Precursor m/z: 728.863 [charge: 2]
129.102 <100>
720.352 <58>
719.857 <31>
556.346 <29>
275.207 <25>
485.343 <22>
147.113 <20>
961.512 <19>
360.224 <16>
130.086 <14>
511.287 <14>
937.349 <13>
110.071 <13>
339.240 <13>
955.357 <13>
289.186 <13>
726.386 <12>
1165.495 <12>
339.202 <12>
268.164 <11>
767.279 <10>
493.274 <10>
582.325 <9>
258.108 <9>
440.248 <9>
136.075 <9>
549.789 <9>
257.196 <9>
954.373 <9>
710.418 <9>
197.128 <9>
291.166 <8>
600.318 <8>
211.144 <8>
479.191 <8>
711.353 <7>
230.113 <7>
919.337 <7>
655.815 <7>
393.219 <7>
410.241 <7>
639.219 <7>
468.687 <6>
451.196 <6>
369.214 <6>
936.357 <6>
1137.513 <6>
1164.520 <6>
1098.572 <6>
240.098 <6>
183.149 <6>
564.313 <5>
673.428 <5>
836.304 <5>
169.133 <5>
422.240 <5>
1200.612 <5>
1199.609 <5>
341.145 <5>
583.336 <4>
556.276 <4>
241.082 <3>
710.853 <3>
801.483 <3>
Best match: QETHC(cam)QSTPLKK
Estimated confidence: secure, 99%
Could also be: -
Modifications: carbamidomethylation on C5 | Chemical formula: C60H101N19O21S | Theoretical neutral mass: 1455.7140 Da | From protein: Anillin (ANLN, Q9NQW6) | Position in protein: 465-476 | Order not shown by the fragments: Q1-E2, S7-T8, P9-L10
Matched peaks: y1 147.113, y2 275.207, y4 485.343, y6 673.428, y7 801.483, y8 961.512, y9 1098.572, y9(2+) 549.789, y10 1199.609, y10(2+) 600.318, b2 258.108, b11(2+) 655.815, y1-H2O 129.102, y1-NH3 130.086, y2-H2O 257.196, b2-H2O 240.098, b2-NH3 241.082, b3-H2O 341.145, b4-NH3 479.191, b5-NH3 639.219, b6-NH3 767.279, b8-H2O 954.373, b8-NH3 955.357, b10-H2O 1164.520, b10-NH3 1165.495, a2 230.113, precursor-H2O(2+) 719.857, precursor-NH3(2+) 720.352, internal PL-CO 183.149, internal PL 211.144, internal PLK 339.240, imm H 110.071, y10 M+1 1200.612

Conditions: The sample is from Homo sapiens. Conditions of this sample: run type: fraction series; strain: MHCC97H; material: cells; health: hepatocellular carcinoma; method: Q Exactive, data-dependent LC-MS/MS. The fragmentation method was HCD.